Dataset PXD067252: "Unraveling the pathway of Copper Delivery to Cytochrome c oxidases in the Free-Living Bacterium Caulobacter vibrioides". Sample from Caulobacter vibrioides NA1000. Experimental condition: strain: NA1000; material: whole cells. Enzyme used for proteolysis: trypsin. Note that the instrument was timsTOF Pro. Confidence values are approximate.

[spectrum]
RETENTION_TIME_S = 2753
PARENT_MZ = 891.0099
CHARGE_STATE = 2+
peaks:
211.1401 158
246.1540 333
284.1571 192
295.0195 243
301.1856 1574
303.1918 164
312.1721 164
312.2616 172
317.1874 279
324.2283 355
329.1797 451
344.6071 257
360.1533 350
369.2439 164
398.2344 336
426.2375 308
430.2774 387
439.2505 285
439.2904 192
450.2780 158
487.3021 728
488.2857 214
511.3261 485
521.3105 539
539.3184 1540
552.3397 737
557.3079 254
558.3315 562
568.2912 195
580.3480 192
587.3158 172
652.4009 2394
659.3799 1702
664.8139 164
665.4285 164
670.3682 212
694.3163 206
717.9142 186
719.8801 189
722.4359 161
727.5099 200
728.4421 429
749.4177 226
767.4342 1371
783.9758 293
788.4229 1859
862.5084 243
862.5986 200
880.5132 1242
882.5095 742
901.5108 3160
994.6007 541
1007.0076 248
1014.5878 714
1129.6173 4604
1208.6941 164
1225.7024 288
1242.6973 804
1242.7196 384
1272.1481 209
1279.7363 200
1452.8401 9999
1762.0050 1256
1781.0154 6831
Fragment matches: 246.1540 is y2 +AR, 317.1874 is y3 +A, 430.2774 is y4 +L, 487.3021 is y5 +G, 558.3315 is y6 +A, 659.3799 is y7 +T, 788.4229 is y8 +E, 901.5108 is y9 +L, 1014.5878 is y10 +I, 1129.6173 is y11 +D, 1242.6973 is y12 +I, 1452.8401 is y14 +PL, 329.1797 is b4, 426.2375 is b5 +P, 539.3184 is b6 +L, 652.4009 is b7 +I, 767.4342 is b8 +D, 880.5132 is b9 +I, 717.9142 is y14-H2O++, 521.3105 is b6-H2O, 749.4177 is b8-H2O, 862.5084 is b9-H2O, 301.1856 is a4, 511.3261 is a6, 882.5095 is precursor-NH3++, 1781.0154 is precursor, 324.2283 is int(LPL), 439.2505 is int(PLID), 552.3397 is int(PLIDI)
Leading candidate: ASGLPLIDILETAGLAAR
Match confidence: almost certain, 99%
Other possibilities: none in contention
Intensity explained: 83% | Bond coverage: 13 of 17 | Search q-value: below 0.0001